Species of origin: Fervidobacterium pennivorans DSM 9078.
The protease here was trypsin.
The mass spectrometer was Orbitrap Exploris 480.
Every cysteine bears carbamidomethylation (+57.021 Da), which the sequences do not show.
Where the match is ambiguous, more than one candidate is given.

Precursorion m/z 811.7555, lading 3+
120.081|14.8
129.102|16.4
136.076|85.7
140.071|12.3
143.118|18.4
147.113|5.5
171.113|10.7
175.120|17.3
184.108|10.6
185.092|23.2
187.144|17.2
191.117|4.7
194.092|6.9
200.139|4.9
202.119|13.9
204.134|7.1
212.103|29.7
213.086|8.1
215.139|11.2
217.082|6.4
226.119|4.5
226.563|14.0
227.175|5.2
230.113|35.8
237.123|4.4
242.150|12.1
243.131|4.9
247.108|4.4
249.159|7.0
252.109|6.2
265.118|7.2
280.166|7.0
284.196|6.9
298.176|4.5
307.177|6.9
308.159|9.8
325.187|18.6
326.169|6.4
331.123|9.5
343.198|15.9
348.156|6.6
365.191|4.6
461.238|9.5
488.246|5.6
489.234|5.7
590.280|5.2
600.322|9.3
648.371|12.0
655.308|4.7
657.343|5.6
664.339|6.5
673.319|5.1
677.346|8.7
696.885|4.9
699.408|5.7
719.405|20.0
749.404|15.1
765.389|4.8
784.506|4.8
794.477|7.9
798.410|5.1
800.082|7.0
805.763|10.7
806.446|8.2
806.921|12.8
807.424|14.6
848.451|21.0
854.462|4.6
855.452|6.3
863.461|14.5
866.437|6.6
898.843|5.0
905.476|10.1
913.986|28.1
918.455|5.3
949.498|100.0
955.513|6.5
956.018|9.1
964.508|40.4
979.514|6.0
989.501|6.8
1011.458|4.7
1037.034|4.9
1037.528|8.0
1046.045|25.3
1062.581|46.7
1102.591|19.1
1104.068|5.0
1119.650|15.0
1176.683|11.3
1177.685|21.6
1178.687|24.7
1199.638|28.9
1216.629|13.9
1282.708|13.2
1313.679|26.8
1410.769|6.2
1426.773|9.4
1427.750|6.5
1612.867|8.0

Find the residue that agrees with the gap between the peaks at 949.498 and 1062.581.
The residue mass of leucine or isoleucine (L/I) is 113.084, which matches the gap of 113.083.

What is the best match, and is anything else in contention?
1) QTLYTTIDALNHITEASTTLAR | almost certain

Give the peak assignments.
175.12 y1; 648.37 y6; 719.41 y7; 848.45 y8; 949.50 y9; 1062.58 y10; 1199.64 y11; 600.32 y11(2+); 1313.68 y12; 657.34 y12(2+); 1426.77 y13; 749.40 y14(2+); 806.92 y15(2+); 863.46 y16(2+); 913.99 y17(2+); 964.51 y18(2+); 1046.05 y19(2+); 1102.59 y20(2+); 230.11 b2; 343.20 b3; 798.41 y15-NH3(2+); 854.46 y16-H2O(2+); 905.48 y17-NH3(2+); 955.51 y18-H2O(2+); 1037.03 y19-H2O(2+); 1037.53 y19-NH3(2+); 212.10 b2-H2O; 213.09 b2-NH3; 325.19 b3-H2O; 326.17 b3-NH3; 488.25 b4-H2O; 489.23 b4-NH3; 590.28 b5-NH3; 918.46 b8-H2O; 989.50 b9-H2O; 1216.63 b11-H2O; 677.35 b12-H2O(2+); 202.12 a2; 805.76 precursor-H2O(3+); 187.14 internal TL-CO; 215.14 internal TL; 237.12 internal YT-CO; 247.11 internal YT-H2O; 252.11 internal NH; 265.12 internal YT; 365.19 internal LNH; 136.08 immonium Y; 807.42 y15(2+) isotope; 956.02 y18-H2O(2+) isotope

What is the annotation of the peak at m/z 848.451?
m/z 848.451 is labelled y8, which refers to the last 8 residues (EASTTLAR), charge 1+.